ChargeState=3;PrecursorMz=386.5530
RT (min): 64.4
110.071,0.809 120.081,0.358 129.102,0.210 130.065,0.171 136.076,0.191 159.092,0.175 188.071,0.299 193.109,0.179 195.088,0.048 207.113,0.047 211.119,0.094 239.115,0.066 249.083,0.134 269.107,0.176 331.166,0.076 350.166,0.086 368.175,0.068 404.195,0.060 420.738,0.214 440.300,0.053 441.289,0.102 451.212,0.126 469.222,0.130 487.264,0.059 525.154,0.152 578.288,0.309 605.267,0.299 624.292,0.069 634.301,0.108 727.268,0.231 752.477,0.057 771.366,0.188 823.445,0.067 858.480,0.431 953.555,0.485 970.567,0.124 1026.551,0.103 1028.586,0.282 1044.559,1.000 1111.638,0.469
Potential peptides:
1) LARVLREDW, probability 0.99
Share of listed intensity explained: 26% | Bonds covered: 5 of 8 | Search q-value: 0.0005 | Observed mass: 1156.637 Da | Order not shown by the fragments: R3-V4, R6-D8
Ion assignments: y8 1044.559; b8 953.555; y4 605.267; immonium W 159.092; y8-H2O 1026.551; y7 2+ 487.264; b4 440.300

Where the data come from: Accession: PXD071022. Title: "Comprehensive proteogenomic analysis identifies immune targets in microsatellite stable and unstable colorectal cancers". Sample origin: Homo sapiens. The analysis was done without digesting the sample with a protease. Spectrometer: Orbitrap Ascend.